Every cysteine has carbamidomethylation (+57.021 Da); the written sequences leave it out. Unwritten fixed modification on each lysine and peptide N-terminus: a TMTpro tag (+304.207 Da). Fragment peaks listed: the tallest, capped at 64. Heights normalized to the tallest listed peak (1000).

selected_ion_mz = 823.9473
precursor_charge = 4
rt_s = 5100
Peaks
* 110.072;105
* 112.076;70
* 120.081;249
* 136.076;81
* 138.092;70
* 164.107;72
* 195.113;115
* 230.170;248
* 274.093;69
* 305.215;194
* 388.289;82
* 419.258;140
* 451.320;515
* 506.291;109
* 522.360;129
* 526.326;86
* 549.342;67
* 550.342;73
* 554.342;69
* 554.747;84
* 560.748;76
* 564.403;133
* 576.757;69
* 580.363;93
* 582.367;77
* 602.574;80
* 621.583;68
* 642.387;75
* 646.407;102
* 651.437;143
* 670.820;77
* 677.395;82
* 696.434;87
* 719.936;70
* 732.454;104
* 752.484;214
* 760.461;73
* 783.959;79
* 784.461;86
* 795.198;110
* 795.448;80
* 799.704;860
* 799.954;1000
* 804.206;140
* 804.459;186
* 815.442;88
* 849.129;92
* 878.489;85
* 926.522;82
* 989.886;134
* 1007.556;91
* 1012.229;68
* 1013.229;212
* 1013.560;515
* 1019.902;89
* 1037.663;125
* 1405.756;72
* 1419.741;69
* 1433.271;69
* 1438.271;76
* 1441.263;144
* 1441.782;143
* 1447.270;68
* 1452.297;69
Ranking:
1) NSPTFKS[Phospho]FEERVETTVTSLK: 45%
2) NSPT[Phospho]FKSFEERVETTVTSLK: 10%
3) NSPTFKSFEERVET[Phospho]TVTSLK: 10%
4) NSPTFKSFEERVETT[Phospho]VTSLK: 10%
5) anything else: 25%
Positional isomers that this scan does not fully resolve.
Fragment ions under the best match: y1 451.32 | y2 564.40 | y3 651.44 | y4 752.48 | y11^2 783.96 | b1 419.26 | b2 506.29 | b6^2 642.39 | imm(F) 120.08 | intact tag 305.22 | y11^2 iso1 784.46

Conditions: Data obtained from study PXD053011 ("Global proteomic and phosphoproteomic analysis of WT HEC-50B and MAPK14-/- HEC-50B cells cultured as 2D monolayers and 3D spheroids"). The sample under study is from Homo sapiens. The protease used was trypsin. Instrument used: Orbitrap Exploris 480. Fragmentation used: HCD.